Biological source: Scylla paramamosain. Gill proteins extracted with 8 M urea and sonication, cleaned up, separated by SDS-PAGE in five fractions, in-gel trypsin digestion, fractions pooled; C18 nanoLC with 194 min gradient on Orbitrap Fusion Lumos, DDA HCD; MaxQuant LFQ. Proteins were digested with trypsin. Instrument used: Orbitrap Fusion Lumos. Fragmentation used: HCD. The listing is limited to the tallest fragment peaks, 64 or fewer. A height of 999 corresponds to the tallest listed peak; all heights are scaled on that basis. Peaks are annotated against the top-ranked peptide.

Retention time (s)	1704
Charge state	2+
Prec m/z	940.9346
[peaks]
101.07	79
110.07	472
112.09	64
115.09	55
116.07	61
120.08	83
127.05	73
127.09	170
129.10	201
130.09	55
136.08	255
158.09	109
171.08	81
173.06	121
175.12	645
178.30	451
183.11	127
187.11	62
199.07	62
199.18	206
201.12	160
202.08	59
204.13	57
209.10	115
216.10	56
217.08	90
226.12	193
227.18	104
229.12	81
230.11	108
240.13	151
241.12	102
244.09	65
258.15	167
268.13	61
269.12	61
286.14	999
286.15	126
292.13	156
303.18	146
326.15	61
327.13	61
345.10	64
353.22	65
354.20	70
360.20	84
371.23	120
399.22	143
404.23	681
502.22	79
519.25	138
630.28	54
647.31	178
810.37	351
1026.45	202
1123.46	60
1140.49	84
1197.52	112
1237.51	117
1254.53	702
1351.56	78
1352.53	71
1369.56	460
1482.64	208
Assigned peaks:
y1 +R: 175.12
y2 +Q: 303.18
y3 +T: 404.23
y4 +D: 519.25
y5 +Q: 647.31
y6 +Y: 810.37
y8 +SE: 1026.45
y9 +N: 1140.49
y10 +G: 1197.52
y11 +G: 1254.53
y12 +D: 1369.56
y13 +I: 1482.64
b2 +GD: 173.06
b3 +I: 286.14
b4 +I: 399.22
y1-NH3: 158.09
y2-NH3: 286.15
y4-NH3: 502.22
y5-NH3: 630.28
y9-NH3: 1123.46
y11-NH3: 1237.51
y12-H2O: 1351.56
y12-NH3: 1352.53
b3-H2O: 268.13
a3: 258.15
a4: 371.23
int SE-H2O: 199.07
int II-CO: 199.18
int DI-CO: 201.12
int NS: 202.08
int QD-CO: 216.10
int SE: 217.08
int II: 227.18
int DI: 229.12
int TQ: 230.11
int QD: 244.09
int YQ: 292.13
Q immonium: 101.07
R-NH3 immonium: 112.09
Y immonium: 136.08
Putative peptide: GDIIIDGGNSEYQDTQR, 0.99
Calculated monoisotopic mass: 1879.8548 Da
Share of listed intensity explained: 72%
Bonds covered: 14 of 16
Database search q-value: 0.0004
Neutral mass: 1879.855 Da
Order taken from the database: G1-D2, S10-E11